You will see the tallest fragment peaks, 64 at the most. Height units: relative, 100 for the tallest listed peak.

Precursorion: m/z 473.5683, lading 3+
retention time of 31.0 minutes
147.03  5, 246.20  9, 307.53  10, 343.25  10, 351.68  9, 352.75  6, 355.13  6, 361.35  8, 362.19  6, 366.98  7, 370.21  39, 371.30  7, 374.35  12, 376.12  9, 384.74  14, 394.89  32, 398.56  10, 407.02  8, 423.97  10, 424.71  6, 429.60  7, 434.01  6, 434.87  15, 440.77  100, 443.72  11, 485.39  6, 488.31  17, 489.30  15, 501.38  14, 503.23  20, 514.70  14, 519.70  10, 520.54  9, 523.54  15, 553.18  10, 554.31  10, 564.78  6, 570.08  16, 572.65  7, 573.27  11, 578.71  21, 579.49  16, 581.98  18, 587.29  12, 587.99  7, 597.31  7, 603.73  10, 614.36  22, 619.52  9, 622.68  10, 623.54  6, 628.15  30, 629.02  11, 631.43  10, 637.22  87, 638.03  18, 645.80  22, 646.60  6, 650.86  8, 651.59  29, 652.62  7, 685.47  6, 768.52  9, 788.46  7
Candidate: KQC[+57.0215]VDHYNQVK [confident, 99%]
Mods: carbamidomethylation on C3
Precursor error: +4.1 ppm
Intensity explained: 33%
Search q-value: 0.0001
Protein match: NADH dehydrogenase [ubiquinone] 1 alpha subcomplex subunit 10, mitochondrial (NDUFA10, P34942)
Protein positions: 169-179
Ions assigned:
147.03: y1
246.20: y2
374.35: y3
384.74: b6 2+
394.89: y6 2+
488.31: y4
523.54: b8 2+
581.98: y9 2+
587.29: b9 2+
631.43: b5
637.22: b10 2+
645.80: y10 2+
651.59: y5
652.62: y5 13C
768.52: b6
788.46: y6

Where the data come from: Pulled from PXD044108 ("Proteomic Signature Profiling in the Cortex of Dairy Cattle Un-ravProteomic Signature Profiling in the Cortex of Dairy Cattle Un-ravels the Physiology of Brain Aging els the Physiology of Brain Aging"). Organism of origin: Bos taurus. Experimental condition: material: brain cortex; health: healthy; treatment: adult (7-12 years). Proteolytic enzyme: trypsin. Instrument: LTQ Orbitrap, CID. Low-resolution MS/MS; allow 0.5 m/z on fragment masses.